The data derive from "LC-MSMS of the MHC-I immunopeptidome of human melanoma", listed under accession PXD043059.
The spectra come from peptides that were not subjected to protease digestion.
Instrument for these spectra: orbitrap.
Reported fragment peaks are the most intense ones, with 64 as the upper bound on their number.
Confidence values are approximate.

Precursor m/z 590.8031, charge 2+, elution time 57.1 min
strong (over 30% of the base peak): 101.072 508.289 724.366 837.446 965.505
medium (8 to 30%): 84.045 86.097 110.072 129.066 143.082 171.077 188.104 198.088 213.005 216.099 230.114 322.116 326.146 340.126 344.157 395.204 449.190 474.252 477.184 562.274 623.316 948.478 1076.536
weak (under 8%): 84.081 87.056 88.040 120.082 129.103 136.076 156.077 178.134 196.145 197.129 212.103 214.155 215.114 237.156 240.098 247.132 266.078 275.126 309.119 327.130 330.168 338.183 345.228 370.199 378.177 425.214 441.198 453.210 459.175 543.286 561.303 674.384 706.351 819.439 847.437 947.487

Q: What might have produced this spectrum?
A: NTQITDIGRY
Confidence: 99%
Alternative assignments: n/a

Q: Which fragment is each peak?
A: 84.045 [imm(Q-NH3)], 86.097 [imm(L/I)], 87.056 [a1], 88.040 [imm(D)], 101.072 [imm(Q)], 136.076 [imm(Y)], 188.104 [a2], 198.088 [b2-H2O], 212.103 [int TQ-H2O], 216.099 [b2], 230.114 [int TQ], 326.146 [b3-H2O], 327.130 [b3-NH3], 330.168 [int ITD], 338.183 [y2], 344.157 [b3], 378.177 [y3-NH3], 395.204 [y3], 474.252 [y8-H2O++], 508.289 [y4], 623.316 [y5], 706.351 [y6-H2O], 724.366 [y6], 819.439 [y7-H2O], 837.446 [y7], 948.478 [y8-NH3], 965.505 [y8]

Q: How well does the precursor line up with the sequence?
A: The computed m/z is 590.8015; the error is therefore +2.7 ppm.

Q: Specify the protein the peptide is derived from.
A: Hemicentin-1 (HMCN1, Q96RW7), residues 2932 to 2941.

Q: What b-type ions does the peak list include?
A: b2 and b3.